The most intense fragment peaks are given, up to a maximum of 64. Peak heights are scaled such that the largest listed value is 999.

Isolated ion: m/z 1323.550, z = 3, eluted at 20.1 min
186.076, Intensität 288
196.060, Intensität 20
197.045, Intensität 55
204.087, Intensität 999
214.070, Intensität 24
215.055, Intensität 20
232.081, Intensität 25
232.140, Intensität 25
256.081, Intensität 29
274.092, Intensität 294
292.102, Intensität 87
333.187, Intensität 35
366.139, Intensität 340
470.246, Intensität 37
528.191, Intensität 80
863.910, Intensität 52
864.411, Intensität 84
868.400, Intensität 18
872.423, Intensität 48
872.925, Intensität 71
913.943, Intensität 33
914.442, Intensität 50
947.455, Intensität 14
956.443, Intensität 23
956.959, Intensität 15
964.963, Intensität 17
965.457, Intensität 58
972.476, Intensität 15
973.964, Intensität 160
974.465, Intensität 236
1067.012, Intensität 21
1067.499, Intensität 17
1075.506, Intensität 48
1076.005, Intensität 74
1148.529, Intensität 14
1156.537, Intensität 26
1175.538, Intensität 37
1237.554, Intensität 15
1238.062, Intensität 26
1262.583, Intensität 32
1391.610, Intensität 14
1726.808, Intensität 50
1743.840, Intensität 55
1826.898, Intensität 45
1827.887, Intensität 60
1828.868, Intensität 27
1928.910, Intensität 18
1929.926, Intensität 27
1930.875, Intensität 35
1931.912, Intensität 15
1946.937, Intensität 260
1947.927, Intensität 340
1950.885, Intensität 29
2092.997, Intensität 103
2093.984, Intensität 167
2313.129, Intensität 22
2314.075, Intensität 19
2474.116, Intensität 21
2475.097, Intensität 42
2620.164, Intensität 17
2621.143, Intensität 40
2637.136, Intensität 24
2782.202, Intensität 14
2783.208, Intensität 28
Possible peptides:
* VLTNQESPYQNHTGR plus an N-glycan near 2223 Da; its composition is open, taking the precursor as the M+2 isotope peak, probability 90%
Measured neutral mass: 3967.628 Da
Ion assignments: 186.076 (ox HexNAc-H2O), 204.087 (ox HexNAc), 232.140 (y2), 333.187 (y3), 366.139 (ox HexHexNAc), 470.246 (y4), 528.191 (ox Hex2HexNAc), 872.423 (Y0++), 872.925 (Y0++ iso1), 972.476 (y8), 973.964 (Y1++), 974.465 (Y1++ iso1), 1075.506 (Y2++), 1076.005 (Y2++ iso1), 1148.529 (Y2+Fuc++), 1156.537 (Y3++), 1237.554 (Y4++), 1238.062 (Y4++ iso1), 1743.840 (Y0), 1946.937 (Y1), 1947.927 (Y1 iso1), 2092.997 (Y1+Fuc), 2093.984 (Y1+Fuc iso1), 2474.116 (Y4)

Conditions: The sample was digested using trypsin. Spectra were acquired by HCD fragmentation; the instrument was Q Exactive.